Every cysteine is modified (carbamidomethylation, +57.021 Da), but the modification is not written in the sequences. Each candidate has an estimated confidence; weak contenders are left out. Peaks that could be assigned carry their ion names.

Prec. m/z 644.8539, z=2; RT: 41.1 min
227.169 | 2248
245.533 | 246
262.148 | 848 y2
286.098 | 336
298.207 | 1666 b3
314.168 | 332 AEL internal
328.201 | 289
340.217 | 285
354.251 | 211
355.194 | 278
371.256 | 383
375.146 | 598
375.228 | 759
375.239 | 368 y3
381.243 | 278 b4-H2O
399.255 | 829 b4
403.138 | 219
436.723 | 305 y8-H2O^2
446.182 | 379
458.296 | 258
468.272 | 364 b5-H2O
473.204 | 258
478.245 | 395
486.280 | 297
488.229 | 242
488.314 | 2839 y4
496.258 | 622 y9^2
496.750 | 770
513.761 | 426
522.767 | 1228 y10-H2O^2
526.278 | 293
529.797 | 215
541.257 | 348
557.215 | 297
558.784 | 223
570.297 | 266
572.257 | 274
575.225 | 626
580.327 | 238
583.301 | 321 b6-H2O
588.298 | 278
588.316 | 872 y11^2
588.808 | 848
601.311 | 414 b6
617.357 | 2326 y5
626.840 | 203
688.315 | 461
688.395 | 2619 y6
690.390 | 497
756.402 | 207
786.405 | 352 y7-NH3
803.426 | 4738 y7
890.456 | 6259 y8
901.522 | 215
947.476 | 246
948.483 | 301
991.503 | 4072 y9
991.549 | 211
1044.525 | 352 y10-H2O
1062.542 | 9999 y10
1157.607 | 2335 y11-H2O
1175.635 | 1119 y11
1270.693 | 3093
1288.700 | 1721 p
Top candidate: ILATSDAELLSR [99%]
Calculated mass: 1287.7034 Da | Error: -7.9 ppm | Share of listed intensity explained: 72% | Residues the ladder does not order: S11-R12

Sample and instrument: Peptides were produced with trypsin as the protease.